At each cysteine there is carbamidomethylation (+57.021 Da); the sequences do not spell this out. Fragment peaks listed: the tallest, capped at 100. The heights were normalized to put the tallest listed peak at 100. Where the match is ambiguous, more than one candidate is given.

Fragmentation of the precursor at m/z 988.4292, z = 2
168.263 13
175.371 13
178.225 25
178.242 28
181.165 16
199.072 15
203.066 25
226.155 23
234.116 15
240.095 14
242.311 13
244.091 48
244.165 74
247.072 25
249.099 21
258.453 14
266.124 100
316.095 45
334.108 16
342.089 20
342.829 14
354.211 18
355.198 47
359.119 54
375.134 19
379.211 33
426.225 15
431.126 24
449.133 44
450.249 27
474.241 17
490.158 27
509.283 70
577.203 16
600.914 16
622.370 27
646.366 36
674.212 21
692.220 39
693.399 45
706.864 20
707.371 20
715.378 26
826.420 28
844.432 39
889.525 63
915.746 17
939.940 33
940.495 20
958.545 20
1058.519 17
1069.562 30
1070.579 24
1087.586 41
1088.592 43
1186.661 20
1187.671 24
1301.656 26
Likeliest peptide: DSMDQDVES[+79.9663]PVAIHQPK [high, 99%]
Modifications: phosphorylation on S9; Molecular formula: C79H127N22O33PS; Theoretical neutral mass: 1974.8394 Da; Error: +2.2 ppm; Intensity explained: 56%; Bonds covered: 9 of 16; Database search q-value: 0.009; Organism: Mus musculus; Observed mass: 1974.844 Da; Specificity: one end was not made by the enzyme; Order taken from the database: D1-S2, Q5-D6, V7-S9, P10-V11, H14-Q15, P16-K17
Ions assigned: 203.066 is b2; 226.155 is y2-H2O; 244.165 is y2; 316.095 is b3-H2O; 334.108 is b3; 354.211 is y3-H2O; 355.198 is y3-NH3; 359.119 is int DQD; 375.134 is int MDQ; 379.211 is int IHQ; 431.126 is b4-H2O; 449.133 is b4; 450.249 is int AIHQ; 490.158 is int MDQD; 509.283 is y4; 622.370 is y5; 646.366 is int PVAIHQ; 674.212 is b6-H2O; 692.220 is b6; 693.399 is y6; 715.378 is y13-H3PO4^2; 889.525 is y8; 958.545 is y9-H3PO4; 1087.586 is y10-H3PO4; 1088.592 is y10-H3PO4 13C; 1186.661 is y11-H3PO4; 1187.671 is y11-H3PO4 13C

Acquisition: The sample comes from Mus musculus. Conditions of this sample: strain: C57; material: sensorimotor cortex homogenate; treatment: alpha-synuclein preformed fibrils; time: 3 months post-injection; extract: phosphopeptide enrichment (PolyMAC). The peptides result from digestion with trypsin. Data were collected with HCD fragmentation on Orbitrap Fusion Lumos.